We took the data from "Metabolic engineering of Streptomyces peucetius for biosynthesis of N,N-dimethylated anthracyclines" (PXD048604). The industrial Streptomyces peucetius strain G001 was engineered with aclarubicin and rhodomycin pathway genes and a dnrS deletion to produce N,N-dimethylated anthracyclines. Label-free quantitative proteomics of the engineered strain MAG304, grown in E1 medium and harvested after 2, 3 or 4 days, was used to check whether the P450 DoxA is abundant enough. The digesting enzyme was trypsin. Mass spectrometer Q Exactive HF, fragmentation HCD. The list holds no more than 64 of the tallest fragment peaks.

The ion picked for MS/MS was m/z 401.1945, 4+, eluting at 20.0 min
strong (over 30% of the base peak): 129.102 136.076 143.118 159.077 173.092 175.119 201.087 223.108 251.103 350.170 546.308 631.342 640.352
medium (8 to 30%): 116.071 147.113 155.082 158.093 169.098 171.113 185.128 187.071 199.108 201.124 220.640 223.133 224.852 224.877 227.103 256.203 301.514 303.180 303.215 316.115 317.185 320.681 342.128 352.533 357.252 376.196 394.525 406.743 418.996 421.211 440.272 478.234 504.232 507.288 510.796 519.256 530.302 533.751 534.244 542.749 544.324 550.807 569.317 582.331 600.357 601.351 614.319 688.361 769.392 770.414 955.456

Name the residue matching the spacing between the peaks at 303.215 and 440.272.
Difference 137.057, in line with histidine (H) (residue mass 137.059).

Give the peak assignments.
ion	m/z
imm(Y)	136.076
int. VA-CO	143.118
y1-NH3	158.093
int. DA-CO	159.077
int. AP	169.098
int. VA	171.113
int. AE-CO	173.092
y1	175.119
int. DA	187.071
int. PE-CO	199.108
int. AE	201.087
y3++	220.640
a2	223.108
int. PE	227.103
b2	251.103
y2	303.215
int. EDA	316.115
y5++	320.681
int. PED	342.128
b3	350.170
y6-H2O++	376.196
y10+++	394.525
b4	421.211
y3	440.272
y8++	478.234
y9-H2O++	533.751
y9-NH3++	534.244
y9++	542.749
y4	569.317
y5	640.352
y6	769.392
y8	955.456

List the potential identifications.
SYVAPEDAEAEHKR
Reliability: firm, 99%

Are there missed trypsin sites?
1, located after K13.

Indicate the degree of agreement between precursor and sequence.
By calculation the m/z is 401.1943, which means an error of +0.5 ppm.

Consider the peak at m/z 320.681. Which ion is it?
m/z 320.681 is labelled y5++, which refers to the last 5 residues (AEHKR), charge 2+.